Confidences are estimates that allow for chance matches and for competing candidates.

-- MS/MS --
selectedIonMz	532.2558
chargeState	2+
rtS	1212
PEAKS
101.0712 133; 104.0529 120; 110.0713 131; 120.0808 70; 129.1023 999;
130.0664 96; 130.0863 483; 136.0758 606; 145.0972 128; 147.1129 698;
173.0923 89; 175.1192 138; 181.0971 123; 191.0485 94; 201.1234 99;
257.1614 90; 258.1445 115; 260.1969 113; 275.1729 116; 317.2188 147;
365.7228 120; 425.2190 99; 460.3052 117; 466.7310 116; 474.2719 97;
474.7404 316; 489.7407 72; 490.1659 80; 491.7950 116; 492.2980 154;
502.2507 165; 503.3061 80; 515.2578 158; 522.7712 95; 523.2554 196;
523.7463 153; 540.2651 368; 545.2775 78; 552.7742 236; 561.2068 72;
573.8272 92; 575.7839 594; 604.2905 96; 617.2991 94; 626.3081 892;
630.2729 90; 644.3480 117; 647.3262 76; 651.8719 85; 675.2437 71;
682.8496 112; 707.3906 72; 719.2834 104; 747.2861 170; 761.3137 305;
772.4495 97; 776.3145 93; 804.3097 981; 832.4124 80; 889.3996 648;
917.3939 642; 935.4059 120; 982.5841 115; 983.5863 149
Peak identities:
- y1-H2O, 129.10
- y1-NH3, 130.09
- y1, 147.11
- a2, 191.05
- y2, 260.20
- y3, 317.22
- y6^2, 365.72
- y8^2, 474.74
- b5, 561.21
- b6, 747.29
- a7, 776.31
- b7, 804.31
- a8, 889.40
- b8, 917.39
Shortlist:
* DCDRAWGLK 99%
PTMs: none; Molecular formula: C45H70N14O14S; Calculated mass: 1062.4917 Da; Mass error: +5.1 ppm; Bond coverage: 6 of 8; From protein: UDP-glucose 4-epimerase (Amuc_1125, B2UR66); Position in protein: 155-163; Precursor neutral mass: 1062.497 Da

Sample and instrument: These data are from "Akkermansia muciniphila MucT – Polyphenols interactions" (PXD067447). Source organism: Akkermansia muciniphila ATCC BAA-835. Proteins were digested with trypsin. Instrument and fragmentation method: Orbitrap Exploris 480, HCD.